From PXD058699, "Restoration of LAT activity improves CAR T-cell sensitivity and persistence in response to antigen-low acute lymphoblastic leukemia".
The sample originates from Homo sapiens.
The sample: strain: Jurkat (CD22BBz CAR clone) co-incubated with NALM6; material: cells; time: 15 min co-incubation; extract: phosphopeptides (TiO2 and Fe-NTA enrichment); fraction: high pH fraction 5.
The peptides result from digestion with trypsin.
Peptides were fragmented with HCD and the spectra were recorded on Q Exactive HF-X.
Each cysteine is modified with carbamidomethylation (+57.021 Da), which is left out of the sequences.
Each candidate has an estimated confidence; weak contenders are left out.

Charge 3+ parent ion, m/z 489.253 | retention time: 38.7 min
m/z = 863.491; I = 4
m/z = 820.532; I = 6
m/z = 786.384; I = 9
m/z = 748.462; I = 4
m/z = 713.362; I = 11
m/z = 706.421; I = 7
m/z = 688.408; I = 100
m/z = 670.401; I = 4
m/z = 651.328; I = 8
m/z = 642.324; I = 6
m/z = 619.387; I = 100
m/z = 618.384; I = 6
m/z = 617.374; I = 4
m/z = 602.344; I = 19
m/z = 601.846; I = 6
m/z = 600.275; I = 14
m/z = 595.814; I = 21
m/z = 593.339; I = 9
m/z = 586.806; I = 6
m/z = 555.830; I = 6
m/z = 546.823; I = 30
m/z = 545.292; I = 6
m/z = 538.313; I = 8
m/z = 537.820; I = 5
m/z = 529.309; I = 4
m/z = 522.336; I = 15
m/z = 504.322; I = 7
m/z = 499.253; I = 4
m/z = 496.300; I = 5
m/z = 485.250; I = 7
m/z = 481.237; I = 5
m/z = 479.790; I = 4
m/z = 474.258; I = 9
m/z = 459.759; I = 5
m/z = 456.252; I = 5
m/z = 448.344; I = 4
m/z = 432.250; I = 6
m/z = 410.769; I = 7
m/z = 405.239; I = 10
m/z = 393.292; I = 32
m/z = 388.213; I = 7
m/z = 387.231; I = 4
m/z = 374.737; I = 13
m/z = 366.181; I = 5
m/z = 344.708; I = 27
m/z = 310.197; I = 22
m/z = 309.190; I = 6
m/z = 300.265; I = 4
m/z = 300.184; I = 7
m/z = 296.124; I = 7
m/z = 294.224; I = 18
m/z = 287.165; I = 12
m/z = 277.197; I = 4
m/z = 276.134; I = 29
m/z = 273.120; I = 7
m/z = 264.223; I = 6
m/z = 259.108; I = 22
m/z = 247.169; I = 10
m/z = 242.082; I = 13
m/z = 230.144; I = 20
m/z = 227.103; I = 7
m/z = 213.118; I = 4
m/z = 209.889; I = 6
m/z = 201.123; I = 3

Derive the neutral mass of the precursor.
1464.737 Da = 3 × (m/z − 1.00728).

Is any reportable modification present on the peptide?
Yes. What should be reported: a SILAC label on K6, phosphorylation on S7 and a heavy SILAC label on R12.

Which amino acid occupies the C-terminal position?
R, that is, arginine.

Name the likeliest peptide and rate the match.
FQTGNK(+4.03)S(+79.97)PEVLR(+6.02)
Reliability: firm, 99%

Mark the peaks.
227.103: int(PE), 247.169: int(NK(+4.03)), 259.108: b2-NH3, 273.120: int(TGN), 276.134: b2, 277.197: y2-NH3, 294.224: y2, 310.197: y5^2, 344.708: y6-H3PO4^2, 393.292: y3, 405.239: int(TGNK(+4.03)), 410.769: y7-H3PO4^2, 459.759: y7^2, 496.300: y9-H3PO4^2, 504.322: y4-H2O, 522.336: y4, 545.292: y9^2, 546.823: y10-H3PO4^2, 586.806: y10-H2O^2, 595.814: y10^2, 619.387: y5, 651.328: y11-NH3^2, 688.408: y6-H3PO4, 786.384: y6, 820.532: y7-H3PO4